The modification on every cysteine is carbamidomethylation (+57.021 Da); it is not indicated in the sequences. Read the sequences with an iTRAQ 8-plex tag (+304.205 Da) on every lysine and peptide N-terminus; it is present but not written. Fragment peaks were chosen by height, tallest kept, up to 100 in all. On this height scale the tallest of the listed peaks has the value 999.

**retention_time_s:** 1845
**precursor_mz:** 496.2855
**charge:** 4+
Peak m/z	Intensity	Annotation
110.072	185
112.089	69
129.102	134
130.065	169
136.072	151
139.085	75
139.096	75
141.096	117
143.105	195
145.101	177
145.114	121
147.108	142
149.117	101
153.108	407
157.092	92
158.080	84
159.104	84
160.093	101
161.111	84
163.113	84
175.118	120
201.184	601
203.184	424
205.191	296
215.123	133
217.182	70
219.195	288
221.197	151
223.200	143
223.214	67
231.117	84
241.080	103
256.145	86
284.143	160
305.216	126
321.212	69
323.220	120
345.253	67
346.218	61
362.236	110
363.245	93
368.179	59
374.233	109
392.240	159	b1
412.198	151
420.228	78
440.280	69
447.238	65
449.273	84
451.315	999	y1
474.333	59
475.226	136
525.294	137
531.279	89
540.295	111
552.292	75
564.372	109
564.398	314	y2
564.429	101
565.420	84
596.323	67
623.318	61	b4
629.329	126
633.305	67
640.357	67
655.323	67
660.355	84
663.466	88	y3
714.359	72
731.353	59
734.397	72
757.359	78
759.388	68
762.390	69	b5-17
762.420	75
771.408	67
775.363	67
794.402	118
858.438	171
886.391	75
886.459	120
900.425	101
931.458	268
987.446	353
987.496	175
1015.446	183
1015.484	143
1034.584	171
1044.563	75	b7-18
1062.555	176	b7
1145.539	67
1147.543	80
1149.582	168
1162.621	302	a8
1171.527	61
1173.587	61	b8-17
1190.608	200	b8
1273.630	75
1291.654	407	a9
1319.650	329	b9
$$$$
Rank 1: SGSSRPWQEVLK (high, 99%)
PTMs: only the fixed ones; Calculated monoisotopic mass: 1981.1206 Da; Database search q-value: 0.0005; Protein: Angiotensin-converting enzyme (ACE, A0ABI7Z7Y4); Position in protein: 585-596; Taxon: Felis catus; Neutral mass: 1981.113 Da; Order taken from the database: G2-S4, R5-W7

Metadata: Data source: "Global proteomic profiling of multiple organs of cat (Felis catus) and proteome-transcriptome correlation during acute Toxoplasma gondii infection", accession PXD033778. Source species: Felis catus. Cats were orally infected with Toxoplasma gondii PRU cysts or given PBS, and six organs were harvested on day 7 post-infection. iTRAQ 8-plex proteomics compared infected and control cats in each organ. Recorded for this sample: time: 7 days post-infection. The digestion used trypsin. Spectra from TripleTOF 5600.